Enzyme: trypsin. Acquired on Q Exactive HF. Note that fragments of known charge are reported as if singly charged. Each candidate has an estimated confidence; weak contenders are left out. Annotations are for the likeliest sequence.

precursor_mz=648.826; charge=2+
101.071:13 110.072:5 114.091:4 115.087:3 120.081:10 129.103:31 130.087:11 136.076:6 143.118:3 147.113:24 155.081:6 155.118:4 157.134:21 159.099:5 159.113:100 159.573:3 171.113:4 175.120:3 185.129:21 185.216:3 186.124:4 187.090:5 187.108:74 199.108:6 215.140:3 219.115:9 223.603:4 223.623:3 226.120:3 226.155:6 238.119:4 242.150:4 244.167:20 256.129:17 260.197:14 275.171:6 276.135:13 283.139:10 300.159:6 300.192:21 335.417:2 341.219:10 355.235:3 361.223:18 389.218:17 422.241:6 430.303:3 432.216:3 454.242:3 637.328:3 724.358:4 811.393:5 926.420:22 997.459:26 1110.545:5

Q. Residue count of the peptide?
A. Peptide length = 13 residues.

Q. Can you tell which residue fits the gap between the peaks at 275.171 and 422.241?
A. Measured gap 147.070 versus residue mass 147.068: a match to phenylalanine (F).

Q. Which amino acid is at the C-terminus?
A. Lysine, i.e. K.

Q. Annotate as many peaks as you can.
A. 101.071 immonium Q, 120.081 immonium F, 129.103 y1-H2O+, 130.087 y1-NH3+, 147.113 y1+, 157.134 int(LA-CO), 159.113 a2+, 185.129 int(LA), 187.108 b2+, 275.171 y3+, 276.135 int(QF), 300.192 b3+, 422.241 y4+, 637.328 y6+, 724.358 y7+, 811.393 y8+, 926.420 y9+, 997.459 y10+, 1110.545 y11+

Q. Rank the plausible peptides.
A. SVLADSSSQFGAK (prob. 0.99)